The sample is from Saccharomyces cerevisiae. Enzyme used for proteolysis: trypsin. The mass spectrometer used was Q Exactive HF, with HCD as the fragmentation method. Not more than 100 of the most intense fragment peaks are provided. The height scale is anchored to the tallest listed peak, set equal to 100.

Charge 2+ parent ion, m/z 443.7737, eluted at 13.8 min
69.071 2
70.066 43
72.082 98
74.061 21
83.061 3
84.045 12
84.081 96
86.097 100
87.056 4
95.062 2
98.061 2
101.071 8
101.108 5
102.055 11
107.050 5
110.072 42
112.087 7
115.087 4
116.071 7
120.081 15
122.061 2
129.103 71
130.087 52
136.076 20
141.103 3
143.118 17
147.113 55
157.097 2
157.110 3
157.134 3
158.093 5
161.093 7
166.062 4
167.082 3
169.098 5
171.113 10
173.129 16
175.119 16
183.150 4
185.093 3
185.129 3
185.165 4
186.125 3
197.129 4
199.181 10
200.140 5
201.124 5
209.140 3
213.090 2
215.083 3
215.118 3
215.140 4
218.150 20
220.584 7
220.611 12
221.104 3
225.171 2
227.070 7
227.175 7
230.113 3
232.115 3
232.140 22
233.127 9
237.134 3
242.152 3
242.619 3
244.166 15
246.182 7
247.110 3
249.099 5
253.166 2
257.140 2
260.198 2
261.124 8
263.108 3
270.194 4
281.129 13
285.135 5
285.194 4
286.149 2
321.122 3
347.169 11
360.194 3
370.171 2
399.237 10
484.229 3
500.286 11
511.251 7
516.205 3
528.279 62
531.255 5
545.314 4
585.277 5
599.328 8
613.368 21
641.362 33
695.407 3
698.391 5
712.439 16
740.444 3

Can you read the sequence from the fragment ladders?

The uncharged mass of the precursor at m/z 443.7737 (2+) is 885.533 Da.

Starting from a proton (1.007), the b series reads from the N-terminus:
b2 270.194: +269.187 = a mass that would fit L/I + R
b3 399.237: +129.043 = E
b4 528.279: +129.042 = E
b5 641.362: +113.083 = L/I
b6 740.444: +99.082 = V
Delta (MH+ - H2O - last b): 128.09 = K

From these steps alone: [gap 269.187]EELVK. Any L could be I.

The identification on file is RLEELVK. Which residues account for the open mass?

The gap of 269.187 is RL, calculated 269.185.
Calculated mass 885.528 Da; observed 885.533 Da.

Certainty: high
Fragment matches: 72.082 immonium V, 84.045 immonium E-H2O, 84.081 immonium K-NH3, 86.097 immonium L/I, 101.108 immonium K, 102.055 immonium E, 112.087 immonium R-NH3, 129.103 y1-H2O, 130.087 y1-NH3, 147.113 y1, 246.182 y2, 253.166 b2-NH3, 270.194 b2, 399.237 b3, 500.286 a4, 511.251 b4-NH3, 528.279 b4, 613.368 a5, 641.362 b5, 712.439 a6, 740.444 b6